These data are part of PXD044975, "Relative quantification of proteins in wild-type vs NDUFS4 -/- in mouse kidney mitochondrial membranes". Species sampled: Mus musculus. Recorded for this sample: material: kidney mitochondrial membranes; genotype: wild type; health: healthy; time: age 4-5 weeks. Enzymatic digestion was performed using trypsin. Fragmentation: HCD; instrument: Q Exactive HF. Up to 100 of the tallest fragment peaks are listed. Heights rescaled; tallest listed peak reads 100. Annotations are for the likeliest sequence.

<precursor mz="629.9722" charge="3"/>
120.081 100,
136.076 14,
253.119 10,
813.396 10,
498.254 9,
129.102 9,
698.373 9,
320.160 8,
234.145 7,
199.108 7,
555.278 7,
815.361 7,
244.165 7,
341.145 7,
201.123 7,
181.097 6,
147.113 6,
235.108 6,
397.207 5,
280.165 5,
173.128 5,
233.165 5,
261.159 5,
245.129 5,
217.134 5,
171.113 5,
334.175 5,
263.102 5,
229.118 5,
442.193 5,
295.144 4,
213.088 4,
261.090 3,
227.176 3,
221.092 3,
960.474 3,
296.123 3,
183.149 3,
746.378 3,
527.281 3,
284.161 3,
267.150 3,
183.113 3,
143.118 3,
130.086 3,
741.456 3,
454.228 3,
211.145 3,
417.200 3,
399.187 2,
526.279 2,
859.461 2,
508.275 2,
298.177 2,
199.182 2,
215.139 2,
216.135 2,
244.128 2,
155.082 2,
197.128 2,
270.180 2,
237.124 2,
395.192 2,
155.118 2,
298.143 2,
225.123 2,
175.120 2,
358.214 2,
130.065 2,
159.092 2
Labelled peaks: [(147.11, "y(1)"), (234.15, "y(2)"), (397.21, "y(3)"), (498.25, "y(4)"), (698.37, "y(6)"), (813.40, "y(7)"), (960.47, "y(8)"), (199.11, "b(2)"), (442.19, "b(4)"), (555.28, "b(5)"), (815.36, "b(7)"), (129.10, "y(1)-H2O"), (130.09, "y(1)-NH3"), (216.14, "y(2)-H2O"), (181.10, "b(2)-H2O"), (296.12, "b(3)-H2O"), (171.11, "a(2)"), (527.28, "a(5)"), (173.13, "int. SI-CO"), (183.11, "int. SI-H2O"), (197.13, "int. IT-H2O"), (201.12, "int. SI"), (213.09, "int. PD"), (215.14, "int. IT"), (233.17, "int. LF-CO"), (235.11, "int. FD-CO"), (261.09, "int. ME"), (261.16, "int. LF"), (263.10, "int. FD"), (341.15, "int. PDQ"), (417.20, "int. DSIT"), (454.23, "int. PDQI"), (120.08, "F immonium"), (136.08, "Y immonium")]
Sequences that fit: {"TPDQIMELFDSITYSK": "almost certain, 99%"}
Modifications: none | Molecular formula: C84H130N18O29S | Monoisotopic mass: 1886.8972 Da | Cleavages seen: 11 of 15 | Neutral mass: 1886.895 Da | Stretches of unproven order: T1-P2, D3-Q4, M6-E7, S11-I12